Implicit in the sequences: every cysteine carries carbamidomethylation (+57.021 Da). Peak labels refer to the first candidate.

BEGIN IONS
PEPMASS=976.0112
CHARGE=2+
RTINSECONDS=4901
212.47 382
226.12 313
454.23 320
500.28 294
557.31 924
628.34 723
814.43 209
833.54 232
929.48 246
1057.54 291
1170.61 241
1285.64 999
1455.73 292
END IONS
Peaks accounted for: 500.28: y_4; 557.31: y_5 +G; 628.34: y_6 +A; 814.43: y_8 +SV; 929.48: y_9 +D; 1057.54: y_10 +Q; 1170.61: y_11 +L; 1285.64: y_12 +D; 1455.73: y_14 +GI; 226.12: internal PQ; 454.23: internal PAGID
Candidates, best first:
1. VLDPAGIDLQDSVAGPQQK (0.99)
Formula: C84H139N23O30; Error: +1.0 ppm; Matched intensity: 89%; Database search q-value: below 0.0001; Measured neutral mass: 1950.008 Da; Stretches of unproven order: V1-A5, G6-I7, S12-V13, P16-K19

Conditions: Species: Microbacterium sp. Sample details: strain: Viu2A. Digest: trypsin. Mass spectrometer used: Q Exactive HF.